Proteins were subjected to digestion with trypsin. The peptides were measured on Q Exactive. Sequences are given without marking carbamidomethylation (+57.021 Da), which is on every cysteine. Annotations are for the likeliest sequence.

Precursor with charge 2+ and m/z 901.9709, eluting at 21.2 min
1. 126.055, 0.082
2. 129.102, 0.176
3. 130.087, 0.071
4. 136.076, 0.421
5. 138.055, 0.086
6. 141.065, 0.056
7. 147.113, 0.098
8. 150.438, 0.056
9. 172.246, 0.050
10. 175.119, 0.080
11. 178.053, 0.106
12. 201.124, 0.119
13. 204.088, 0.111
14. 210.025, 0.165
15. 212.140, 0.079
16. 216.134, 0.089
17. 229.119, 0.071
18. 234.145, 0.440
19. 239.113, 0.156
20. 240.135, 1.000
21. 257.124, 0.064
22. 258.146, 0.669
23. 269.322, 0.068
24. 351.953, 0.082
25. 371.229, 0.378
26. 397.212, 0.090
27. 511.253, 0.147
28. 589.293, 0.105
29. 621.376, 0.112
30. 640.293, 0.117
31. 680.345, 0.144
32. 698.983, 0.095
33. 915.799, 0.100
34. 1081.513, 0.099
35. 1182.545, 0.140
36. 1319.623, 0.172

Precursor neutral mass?
(m/z − 1.00728) × 2 = 1801.927 Da.

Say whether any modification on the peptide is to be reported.
None.

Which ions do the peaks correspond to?
y1	147.113
y2	234.145
y3	397.212
y4	511.253
y5	640.293
y9	1081.513
y11	1319.623
b3	258.146
b4	371.229
b6	621.376
y1-H2O	129.102
y1-NH3	130.087
y2-H2O	216.134
b2-H2O	141.065
b3-H2O	240.135
int TV	201.124
int HT	239.113
immonium Y	136.076

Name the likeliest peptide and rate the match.
GTVLIHTAEQLENYSK - firm

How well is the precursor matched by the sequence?
We calculate m/z 901.9678, so the error is +3.4 ppm.